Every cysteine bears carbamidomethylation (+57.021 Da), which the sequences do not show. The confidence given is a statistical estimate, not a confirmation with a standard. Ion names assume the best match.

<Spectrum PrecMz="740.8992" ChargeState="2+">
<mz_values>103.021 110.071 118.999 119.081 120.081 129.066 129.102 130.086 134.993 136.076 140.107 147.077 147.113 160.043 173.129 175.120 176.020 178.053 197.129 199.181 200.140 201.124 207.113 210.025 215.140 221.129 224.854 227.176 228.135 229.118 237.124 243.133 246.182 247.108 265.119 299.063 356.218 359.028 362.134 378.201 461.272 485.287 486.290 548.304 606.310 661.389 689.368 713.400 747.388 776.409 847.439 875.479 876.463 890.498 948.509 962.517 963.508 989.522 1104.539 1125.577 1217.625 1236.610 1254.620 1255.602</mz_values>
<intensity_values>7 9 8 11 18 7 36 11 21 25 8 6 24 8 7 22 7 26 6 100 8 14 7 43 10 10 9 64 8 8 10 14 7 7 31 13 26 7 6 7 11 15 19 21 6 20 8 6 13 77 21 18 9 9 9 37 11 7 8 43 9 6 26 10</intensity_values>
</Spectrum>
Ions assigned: y1+ 147.113; y2+ 246.182; y4+ 461.272; y5+ 548.304; y6+ 661.389; y7+ 776.409; y8+ 875.479; y9+ 962.517; y10+ 1125.577; y11+ 1254.620; b2+ 227.176; b3+ 356.218; b5+ 606.310; y1-H2O+ 129.102; y1-NH3+ 130.086; y11-H2O+ 1236.610; a2+ 199.181; int LS-CO 173.129; int QV-CO 200.140; int LS 201.124; int LE-CO 215.140; int QV 228.135; int DL 229.118; int LE 243.133; immonium Y 136.076
Proposed sequence: LLEYSVDLSSQVK
P(correct): 99%
PTMs: none
Monoisotopic mass: 1479.7821 Da
Explained intensity: 57%
Bonds covered: 10 of 12
Protein match: AP-3 complex subunit mu (APM3, P38153)
Position in protein: 299-311

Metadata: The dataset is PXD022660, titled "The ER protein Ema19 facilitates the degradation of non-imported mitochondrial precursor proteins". The study covers Chlamydomonas reinhardtii and Saccharomyces cerevisiae. The study asks how the ER membrane protein Ema19 affects the fate of mitochondrial precursor proteins that fail to be imported in yeast. The sample: material: cell lysate; medium: full medium with 2% glucose; extract: GFP-Trap co-immunoprecipitation, on-bead tryptic digest. The protease used was trypsin. Recorded on Q Exactive HF. Fragment peaks have been charge-reduced to 1+ wherever their charge could be determined.